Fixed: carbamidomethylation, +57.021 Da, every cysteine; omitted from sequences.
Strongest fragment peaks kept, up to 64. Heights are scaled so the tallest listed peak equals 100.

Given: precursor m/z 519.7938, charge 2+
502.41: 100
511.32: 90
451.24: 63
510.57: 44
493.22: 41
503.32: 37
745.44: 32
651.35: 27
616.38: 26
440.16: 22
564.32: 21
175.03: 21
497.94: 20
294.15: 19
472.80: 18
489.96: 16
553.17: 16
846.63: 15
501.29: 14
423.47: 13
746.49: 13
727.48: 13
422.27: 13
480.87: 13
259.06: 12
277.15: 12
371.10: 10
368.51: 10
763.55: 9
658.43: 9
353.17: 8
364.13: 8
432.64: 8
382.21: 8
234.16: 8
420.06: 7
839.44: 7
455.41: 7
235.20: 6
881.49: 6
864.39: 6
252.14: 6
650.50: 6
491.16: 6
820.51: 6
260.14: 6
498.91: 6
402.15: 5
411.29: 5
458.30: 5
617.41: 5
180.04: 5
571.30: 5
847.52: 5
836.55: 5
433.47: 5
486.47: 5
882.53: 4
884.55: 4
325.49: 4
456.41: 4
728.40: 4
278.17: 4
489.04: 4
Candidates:
- HRELGGITR | confident, 99%
PTMs: none | Formula: C43H75N17O13 | Mass error: +0.0 ppm | Intensity explained: 32% | Bond coverage: 6 of 8 | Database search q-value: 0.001 | From protein: Uncharacterized protein (Tb03.27F10.650, Q57WW5) | Position in protein: 168-176 | Taxon: Trypanosoma brucei | Observed mass: 1037.573 Da
Peak identities:
502.41: 100 = none
511.32: 90 = none
451.24: 63 = y8^2
510.57: 44 = precursor-18^2
493.22: 41 = none
503.32: 37 = y5
745.44: 32 = y7
651.35: 27 = none
616.38: 26 = y6
440.16: 22 = none
564.32: 21 = none
175.03: 21 = y1
497.94: 20 = none
294.15: 19 = b2
472.80: 18 = none
489.96: 16 = none
553.17: 16 = none
846.63: 15 = none
501.29: 14 = none
423.47: 13 = none
746.49: 13 = y7 13C
727.48: 13 = none
422.27: 13 = none
480.87: 13 = none
259.06: 12 = y2-17
277.15: 12 = b2-17
371.10: 10 = none
368.51: 10 = none
763.55: 9 = b7
658.43: 9 = none
353.17: 8 = none
364.13: 8 = none
432.64: 8 = none
382.21: 8 = none
234.16: 8 = none
420.06: 7 = none
839.44: 7 = none
455.41: 7 = none
235.20: 6 = none
881.49: 6 = none
864.39: 6 = b8
252.14: 6 = y5^2
650.50: 6 = none
491.16: 6 = none
820.51: 6 = none
260.14: 6 = none
498.91: 6 = none
402.15: 5 = none
411.29: 5 = none
458.30: 5 = none
617.41: 5 = y6 13C
180.04: 5 = none
571.30: 5 = none
847.52: 5 = none
836.55: 5 = none
433.47: 5 = none
486.47: 5 = none
882.53: 4 = none
884.55: 4 = y8-17
325.49: 4 = none
456.41: 4 = none
728.40: 4 = none
278.17: 4 = none
489.04: 4 = none

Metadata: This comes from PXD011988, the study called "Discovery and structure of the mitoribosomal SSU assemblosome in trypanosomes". Species of origin: Trypanosoma brucei brucei TREU927. Sample conditions: strain: TREU927; material: affinity-purified mitoribosomal small subunit assembly intermediate. The digest was prepared with trypsin. The spectra were recorded on LTQ Orbitrap Elite. Expect fragment mass errors of up to 0.5 m/z.